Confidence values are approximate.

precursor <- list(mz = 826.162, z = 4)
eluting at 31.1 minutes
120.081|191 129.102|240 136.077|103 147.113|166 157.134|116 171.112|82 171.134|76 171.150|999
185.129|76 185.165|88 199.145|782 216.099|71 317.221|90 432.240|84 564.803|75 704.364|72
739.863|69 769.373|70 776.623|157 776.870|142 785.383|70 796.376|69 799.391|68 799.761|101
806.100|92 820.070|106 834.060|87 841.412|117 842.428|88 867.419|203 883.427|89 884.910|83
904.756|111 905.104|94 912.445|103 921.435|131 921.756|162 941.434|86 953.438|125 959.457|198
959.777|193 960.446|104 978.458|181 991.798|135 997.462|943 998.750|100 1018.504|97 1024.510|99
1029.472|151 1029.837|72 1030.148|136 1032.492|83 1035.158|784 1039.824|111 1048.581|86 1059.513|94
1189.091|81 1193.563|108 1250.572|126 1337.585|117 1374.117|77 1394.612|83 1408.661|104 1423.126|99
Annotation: y1 at 147.113 | y3 at 317.221 | y4 at 432.240 | y7 at 704.364 | y8 at 841.412 | y9 at 912.445 | y10 at 1059.513 | y12 at 1337.585 | y13 at 1408.661 | y22^2 at 1250.572 | y22^3 at 834.060 | y24^3 at 921.435 | y25^3 at 959.457 | y26^3 at 978.458 | y27^3 at 997.462 | y28^3 at 1035.158 | y28^4 at 776.623 | b2 at 199.145 | b16^2 at 883.427 | b24^3 at 904.756 | y1-H2O at 129.102 | b10-NH3 at 1029.472 | a2 at 171.150 | int(IG) at 171.112 | F immonium at 120.081 | Y immonium at 136.077 | y28^4 isotope at 776.870
Ranked matches:
  VVIGGNYVDESVRDYVKADYFAHNASDAVK (99%)
PTMs: none
Share of listed intensity explained: 64%
Bond coverage: 17 of 29
Observed mass: 3300.619 Da

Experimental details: The sample originates from Acididesulfobacillus acetoxydans. Acididesulfobacillus acetoxydans, an acidophilic sulfate reducer, was grown with nitrate or sulfate as electron acceptor to find enzymes of dissimilatory nitrate reduction to ammonium. Comparative proteomics of four biological replicates per condition was performed. Experimental condition: strain: DSM 29876; material: cells; medium: anoxic basal medium with glycerol and yeast extract; time: mid-exponential phase; treatment: sulfate as electron acceptor (20 mM sulfate). The sample was digested using trypsin. Instrument: Orbitrap Exploris 480, HCD.